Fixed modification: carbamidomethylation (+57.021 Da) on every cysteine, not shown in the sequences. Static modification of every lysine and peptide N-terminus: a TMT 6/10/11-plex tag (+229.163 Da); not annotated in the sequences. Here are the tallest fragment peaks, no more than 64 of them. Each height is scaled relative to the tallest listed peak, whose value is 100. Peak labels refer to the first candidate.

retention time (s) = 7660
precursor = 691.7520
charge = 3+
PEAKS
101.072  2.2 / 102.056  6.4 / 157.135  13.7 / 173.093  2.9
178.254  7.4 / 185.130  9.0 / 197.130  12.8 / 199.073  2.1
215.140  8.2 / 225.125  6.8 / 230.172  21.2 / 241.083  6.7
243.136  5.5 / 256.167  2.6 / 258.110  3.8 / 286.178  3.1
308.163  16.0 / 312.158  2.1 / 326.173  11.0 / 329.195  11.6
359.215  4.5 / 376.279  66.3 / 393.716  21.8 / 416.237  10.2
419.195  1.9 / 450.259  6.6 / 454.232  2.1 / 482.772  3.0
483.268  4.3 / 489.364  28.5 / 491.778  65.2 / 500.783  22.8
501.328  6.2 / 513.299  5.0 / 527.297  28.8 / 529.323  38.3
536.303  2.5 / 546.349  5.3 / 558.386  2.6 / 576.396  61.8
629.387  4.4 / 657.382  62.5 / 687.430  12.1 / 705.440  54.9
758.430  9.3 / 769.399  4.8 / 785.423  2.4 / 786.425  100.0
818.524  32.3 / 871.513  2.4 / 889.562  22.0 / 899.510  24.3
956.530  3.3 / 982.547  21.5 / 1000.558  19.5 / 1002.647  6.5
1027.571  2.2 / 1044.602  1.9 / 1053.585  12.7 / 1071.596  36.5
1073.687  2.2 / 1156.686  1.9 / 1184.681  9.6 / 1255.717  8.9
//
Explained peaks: {"376.279": "y1 +K", "489.364": "y2 +L", "576.396": "y3 +S", "705.440": "y4 +E", "818.524": "y5 +I", "889.562": "y6 +A", "1002.647": "y7 +L", "1073.687": "y8 +A", "359.215": "b1 +E", "416.237": "b2 +G", "529.323": "b3 +L", "657.382": "b4 +Q", "786.425": "b5 +E", "899.510": "b6 +L", "1000.558": "b7 +T", "1071.596": "b8 +A", "1184.681": "b9 +L", "1255.717": "b10 +A", "558.386": "y3-H2O", "687.430": "y4-H2O", "769.399": "b5-NH3", "982.547": "b7-H2O", "1053.585": "b8-H2O", "501.328": "a3", "629.387": "a4", "758.430": "a5", "871.513": "a6", "1156.686": "a9", "157.135": "int. AL-CO", "173.093": "int. TA", "185.130": "int. AL", "197.130": "int. LT-H2O", "215.140": "int. LT", "225.125": "int. EL-H2O", "243.136": "int. EL", "256.167": "int. ALA", "258.110": "int. QE", "286.178": "int. LTA", "101.072": "imm Q", "102.056": "imm E", "230.172": "whole tag"}
Putative IDs:
  EGLQELTALAIESLK (99%)
PTMs: only the fixed ones
Theoretical neutral mass: 2072.2135 Da
Mass error: +10.0 ppm
Bonds covered: 14 of 14
Protein's organism: Desulfitobacterium hafniense
Measured neutral mass: 2072.234 Da
Residues whose order the peaks leave open: none

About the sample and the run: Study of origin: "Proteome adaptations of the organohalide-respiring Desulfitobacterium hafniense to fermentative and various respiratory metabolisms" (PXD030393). Sampled organism(s): Desulfitobacterium hafniense DCB-2. The sample: strain: DCB-2; material: cells; extract: OFF-Gel peptide fraction; fraction: 01. Peptides were produced with trypsin as the protease. Tandem mass spectra were obtained on Orbitrap Fusion Lumos by means of HCD fragmentation.